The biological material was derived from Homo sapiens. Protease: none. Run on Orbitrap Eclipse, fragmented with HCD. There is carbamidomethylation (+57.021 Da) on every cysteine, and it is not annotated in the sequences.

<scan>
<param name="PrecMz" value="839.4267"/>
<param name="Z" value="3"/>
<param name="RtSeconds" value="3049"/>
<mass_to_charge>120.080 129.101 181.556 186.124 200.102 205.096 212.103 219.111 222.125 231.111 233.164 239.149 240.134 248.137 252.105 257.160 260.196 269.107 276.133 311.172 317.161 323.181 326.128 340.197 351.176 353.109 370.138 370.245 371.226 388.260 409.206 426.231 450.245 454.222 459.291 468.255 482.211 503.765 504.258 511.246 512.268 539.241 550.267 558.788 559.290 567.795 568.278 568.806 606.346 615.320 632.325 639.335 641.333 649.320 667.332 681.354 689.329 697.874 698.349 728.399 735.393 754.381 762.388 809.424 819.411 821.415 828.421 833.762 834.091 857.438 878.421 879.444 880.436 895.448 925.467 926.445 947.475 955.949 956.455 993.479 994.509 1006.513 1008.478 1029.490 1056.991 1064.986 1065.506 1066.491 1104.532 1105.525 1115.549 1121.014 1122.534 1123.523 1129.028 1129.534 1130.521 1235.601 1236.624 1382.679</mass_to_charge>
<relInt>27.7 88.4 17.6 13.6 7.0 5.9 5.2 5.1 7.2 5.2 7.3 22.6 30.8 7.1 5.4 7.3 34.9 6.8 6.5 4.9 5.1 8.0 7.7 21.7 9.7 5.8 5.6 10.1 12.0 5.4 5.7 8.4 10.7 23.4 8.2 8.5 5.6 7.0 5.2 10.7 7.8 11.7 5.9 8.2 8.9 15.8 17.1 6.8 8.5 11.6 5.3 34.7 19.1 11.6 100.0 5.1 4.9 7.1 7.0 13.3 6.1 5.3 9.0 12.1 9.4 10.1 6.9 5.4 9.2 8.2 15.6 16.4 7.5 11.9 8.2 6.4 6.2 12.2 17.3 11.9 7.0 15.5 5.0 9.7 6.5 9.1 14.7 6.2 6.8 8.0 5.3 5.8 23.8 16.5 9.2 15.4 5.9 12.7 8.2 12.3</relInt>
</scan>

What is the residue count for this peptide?
24 amino acid residues.

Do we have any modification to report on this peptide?
The answer is no.

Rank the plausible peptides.
KGMHGGVPGGKQFIENGSEFAQKL, 99%

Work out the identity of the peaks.
120.080 -> imm F, 186.124 -> b2, 200.102 -> int(AQ), 212.103 -> int(PGG), 219.111 -> int(FA), 248.137 -> int(QF-CO), 257.160 -> int(KQ), 260.196 -> y2, 269.107 -> int(MH), 276.133 -> int(QF), 311.172 -> int(GGVP), 317.161 -> b3, 326.128 -> int(GMH), 340.197 -> int(PGGK), 351.176 -> int(HGGV), 370.245 -> y3-H2O, 371.226 -> y3-NH3, 388.260 -> y3, 454.222 -> b4, 459.291 -> y4, 468.255 -> int(PGGKQ), 503.765 -> b11(2+), 511.246 -> b5, 558.788 -> b12-H2O(2+), 559.290 -> b12-NH3(2+), 567.795 -> b12(2+), 615.320 -> int(PGGKQF), 632.325 -> b13-H2O(2+), 639.335 -> a7, 641.333 -> b13(2+), 649.320 -> b7-H2O, 667.332 -> b7, 697.874 -> b14(2+), 735.393 -> y6, 762.388 -> b15(2+), 819.411 -> b16(2+), 821.415 -> b9, 833.762 -> p-NH3(3+), 834.091 -> p-NH3(3+)+i, 878.421 -> b10, 879.444 -> y8, 925.467 -> y17(2+), 955.949 -> b19(2+), 956.455 -> b19(2+)+i, 994.509 -> y19-H2O(2+), 1006.513 -> b11, 1029.490 -> b20(2+), 1104.532 -> y10-H2O, 1105.525 -> y10-NH3, 1122.534 -> y10, 1129.028 -> b22(2+), 1129.534 -> b22(2+)+i, 1382.679 -> y12

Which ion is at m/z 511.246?
The ion b5 gives the peak at m/z 511.246; it corresponds to the first 5 residues (KGMHG), charge 1+.